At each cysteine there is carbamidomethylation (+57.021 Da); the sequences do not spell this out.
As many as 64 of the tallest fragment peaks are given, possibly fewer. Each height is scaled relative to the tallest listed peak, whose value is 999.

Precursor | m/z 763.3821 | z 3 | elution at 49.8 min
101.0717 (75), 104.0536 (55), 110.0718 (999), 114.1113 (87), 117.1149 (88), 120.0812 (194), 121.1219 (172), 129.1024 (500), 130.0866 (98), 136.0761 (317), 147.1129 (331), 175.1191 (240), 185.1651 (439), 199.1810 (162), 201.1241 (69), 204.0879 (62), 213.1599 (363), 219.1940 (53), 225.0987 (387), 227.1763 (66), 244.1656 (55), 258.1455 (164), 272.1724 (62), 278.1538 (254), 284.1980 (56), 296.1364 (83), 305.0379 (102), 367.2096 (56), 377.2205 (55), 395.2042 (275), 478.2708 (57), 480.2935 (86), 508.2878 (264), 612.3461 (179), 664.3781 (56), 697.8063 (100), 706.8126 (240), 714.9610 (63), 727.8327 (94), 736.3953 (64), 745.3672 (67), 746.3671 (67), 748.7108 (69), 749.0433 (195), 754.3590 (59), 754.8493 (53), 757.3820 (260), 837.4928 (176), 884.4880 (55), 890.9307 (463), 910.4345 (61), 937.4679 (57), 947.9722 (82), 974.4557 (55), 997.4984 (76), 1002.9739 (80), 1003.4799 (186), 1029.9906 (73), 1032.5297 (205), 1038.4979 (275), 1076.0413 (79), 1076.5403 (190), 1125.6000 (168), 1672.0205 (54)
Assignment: HSAVIPPSYRPTPDYETVMK
Posterior probability: 90%
Could also be: none close
Modified residues: none
Elemental formula: C103H158N26O31S
Explained intensity: 60%
Source protein: Tyrosine-protein phosphatase non-receptor type 21 (PTPN21, Q16825)
Location: 437-456
Protein's organism: Homo sapiens
Precursor neutral mass: 2287.124 Da
Identified fragments: 104.0536 [imm(M)], 110.0718 [imm(H)], 129.1024 [y1-H2O+], 130.0866 [y1-NH3+], 136.0761 [imm(Y)], 147.1129 [y1+], 185.1651 [int. VI-CO], 201.1241 [int. TV], 213.1599 [int. VI], 225.0987 [b2+], 258.1455 [int. SAV], 278.1538 [y2+], 284.1980 [int. AVI], 296.1364 [b3+], 367.2096 [a4+], 377.2205 [y3+], 395.2042 [b4+], 478.2708 [y4+], 480.2935 [a5+], 508.2878 [b5+], 757.3820 [prec-H2O+++], 890.9307 [y15++], 1032.5297 [y18++], 1076.0413 [y19++], 1076.5403 [y19++ isotope]

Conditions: Species sampled: Homo sapiens. Conditions of this sample: material: kidney tissue; method: LC-MS/MS, Q Exactive HF. Digestion: trypsin. Fragmentation was done with HCD.